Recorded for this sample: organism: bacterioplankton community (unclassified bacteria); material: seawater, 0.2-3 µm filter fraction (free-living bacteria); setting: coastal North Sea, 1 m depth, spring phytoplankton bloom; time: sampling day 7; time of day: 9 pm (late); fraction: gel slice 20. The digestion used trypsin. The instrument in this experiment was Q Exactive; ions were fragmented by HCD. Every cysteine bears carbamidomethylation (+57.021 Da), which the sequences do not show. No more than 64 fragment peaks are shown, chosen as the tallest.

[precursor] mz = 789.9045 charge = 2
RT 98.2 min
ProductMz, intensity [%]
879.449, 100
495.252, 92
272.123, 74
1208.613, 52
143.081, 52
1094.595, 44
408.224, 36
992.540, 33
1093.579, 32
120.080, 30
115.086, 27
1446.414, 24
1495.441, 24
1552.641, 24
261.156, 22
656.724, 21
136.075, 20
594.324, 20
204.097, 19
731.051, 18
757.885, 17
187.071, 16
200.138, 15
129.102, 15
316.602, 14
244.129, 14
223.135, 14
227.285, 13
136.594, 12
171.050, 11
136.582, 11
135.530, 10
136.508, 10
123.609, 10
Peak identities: y2 (261.156) | y3 (408.224) | y4 (495.252) | y5 (594.324) | y8 (879.449) | y9 (992.540) | y10 (1093.579) | y11 (1208.613) | b2 (143.081) | b3 (272.123) | y1-H2O (129.102) | a2 (115.086) | a3 (244.129) | immonium F (120.080)
Peptide matches:
- AAEVDTLGDLVSFNK (99%)
Calculated monoisotopic mass: 1577.7937 Da | Mass error: +0.5 ppm | Precursor neutral mass: 1577.794 Da | Order taken from the database: G8-L10, N14-K15